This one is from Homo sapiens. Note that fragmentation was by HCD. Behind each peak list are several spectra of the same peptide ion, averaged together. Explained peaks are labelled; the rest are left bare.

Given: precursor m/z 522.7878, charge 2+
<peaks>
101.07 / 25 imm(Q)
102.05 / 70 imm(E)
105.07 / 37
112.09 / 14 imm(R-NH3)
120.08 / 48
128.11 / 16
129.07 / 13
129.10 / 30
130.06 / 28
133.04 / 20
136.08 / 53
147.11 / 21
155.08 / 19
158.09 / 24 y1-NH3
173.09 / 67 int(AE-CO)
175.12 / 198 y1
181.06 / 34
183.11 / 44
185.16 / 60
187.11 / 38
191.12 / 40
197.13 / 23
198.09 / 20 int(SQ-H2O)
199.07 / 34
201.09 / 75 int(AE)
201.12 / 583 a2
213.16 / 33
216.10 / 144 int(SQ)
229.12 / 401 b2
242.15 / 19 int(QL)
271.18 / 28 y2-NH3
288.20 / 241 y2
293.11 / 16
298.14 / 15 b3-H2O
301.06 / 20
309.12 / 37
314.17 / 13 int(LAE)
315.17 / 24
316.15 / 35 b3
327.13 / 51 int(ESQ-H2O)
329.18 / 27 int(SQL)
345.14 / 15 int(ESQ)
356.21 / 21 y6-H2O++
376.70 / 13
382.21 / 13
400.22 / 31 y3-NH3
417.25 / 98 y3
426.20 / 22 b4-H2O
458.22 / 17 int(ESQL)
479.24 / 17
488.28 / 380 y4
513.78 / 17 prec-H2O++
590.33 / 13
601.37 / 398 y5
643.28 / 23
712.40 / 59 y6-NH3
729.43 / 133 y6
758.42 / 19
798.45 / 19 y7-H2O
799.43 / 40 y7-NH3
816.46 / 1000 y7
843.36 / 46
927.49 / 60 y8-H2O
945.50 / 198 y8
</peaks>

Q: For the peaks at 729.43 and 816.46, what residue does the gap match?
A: Observed 87.03, residue mass 87.03, matched to serine (S).

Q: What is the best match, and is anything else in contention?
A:
- VESQLAEIR - 0.99

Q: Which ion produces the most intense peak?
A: m/z 816.46 represents y7, namely the last 7 residues (SQLAEIR), charge 1+.